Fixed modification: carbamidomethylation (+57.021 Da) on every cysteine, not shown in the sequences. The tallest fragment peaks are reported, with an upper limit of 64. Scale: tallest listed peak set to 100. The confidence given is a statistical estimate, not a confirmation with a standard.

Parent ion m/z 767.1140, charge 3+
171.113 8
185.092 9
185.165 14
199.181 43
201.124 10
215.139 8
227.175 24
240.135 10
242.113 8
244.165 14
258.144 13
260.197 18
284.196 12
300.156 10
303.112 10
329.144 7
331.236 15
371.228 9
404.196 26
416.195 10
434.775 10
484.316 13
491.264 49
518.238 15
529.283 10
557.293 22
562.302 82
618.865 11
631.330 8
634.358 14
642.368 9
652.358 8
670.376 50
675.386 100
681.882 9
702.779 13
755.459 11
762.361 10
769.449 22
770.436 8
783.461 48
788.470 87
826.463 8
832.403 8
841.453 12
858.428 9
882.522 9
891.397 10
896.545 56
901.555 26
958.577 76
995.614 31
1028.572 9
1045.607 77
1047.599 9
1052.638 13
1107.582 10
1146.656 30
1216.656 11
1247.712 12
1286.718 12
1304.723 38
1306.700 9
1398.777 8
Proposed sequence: LIKEEGLLVGTTSGLLLACALK
Estimated confidence: secure, 99%
Modified residues: only the fixed ones
Formula: C103H183N25O31S
Monoisotopic mass: 2298.3233 Da
Error: -1.3 ppm
Share of listed intensity explained: 74%
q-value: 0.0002
Residues whose order the peaks leave open: K3-E4, E5-G6, L21-K22
Fragment annotation: 260.197 = y2, 331.236 = y3, 491.264 = y4, 562.302 = y5, 675.386 = y6, 788.470 = y7, 901.555 = y8, 958.577 = y9, 1045.607 = y10, 1146.656 = y11, 1247.712 = y12, 1304.723 = y13, 227.175 = b2, 484.316 = b4, 670.376 = b6, 783.461 = b7, 896.545 = b8, 995.614 = b9, 1052.638 = b10, 1398.777 = b14, 1028.572 = y10-17, 1286.718 = y13-18, 618.865 = b12-18^2, 199.181 = a2, 171.113 = GL internal, 240.135 = KE-18 internal, 258.144 = KE internal, 284.196 = GLL internal, 300.156 = EGL internal, 303.112 = ACA internal, 371.228 = IKE internal, 416.195 = LACA internal

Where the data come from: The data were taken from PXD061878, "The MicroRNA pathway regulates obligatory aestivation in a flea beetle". Species: Psylliodes chrysocephalus. The sample: material: whole body, adult females (pool of 4). The digesting enzyme was trypsin. Run on Q Exactive, fragmented with HCD.